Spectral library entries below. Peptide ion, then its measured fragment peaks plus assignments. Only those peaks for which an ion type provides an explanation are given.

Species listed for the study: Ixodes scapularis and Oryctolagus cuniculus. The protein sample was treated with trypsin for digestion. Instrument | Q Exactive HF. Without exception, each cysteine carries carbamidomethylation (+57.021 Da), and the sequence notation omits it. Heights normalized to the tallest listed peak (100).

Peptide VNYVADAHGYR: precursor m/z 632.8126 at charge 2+
110.072	28	Imm-H
136.077	52	Imm-Y
175.120	47	y1
214.120	100	b2
377.183	50	b3
444.723	11	y8++
526.248	12	y9++
603.309	49	y5
718.331	24	y6
789.368	68	y7
888.433	41	y8
1051.489	12	y9
How sure: very strong, 99%

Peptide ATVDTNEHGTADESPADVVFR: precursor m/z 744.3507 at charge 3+
155.083	5	b2-H2O
169.098	6	internal-PA
173.093	15	b2
175.120	8	y1
254.152	13	b3-H2O
284.126	9	internal-PAD
322.189	8	y2
402.227	29	y7++
421.259	14	y3
482.202	5	internal-TNEH
520.328	42	y4
635.355	33	y5
706.394	28	y6
750.862	8	y14++
803.447	100	y7
890.481	30	y8
922.932	10	y17++
971.441	8	y18-H2O++
971.940	10	y18-NH3++
980.445	21	y18++
1001.512	6	y9-H2O
1019.524	15	y9
1020.973	6	y19-H2O++
1029.981	18	y19++
1134.552	12	y10
1205.589	9	y11
1212.520	5	b12
1306.637	6	y12
1363.659	18	y13
1428.599	6	b14
How sure: very strong, 99%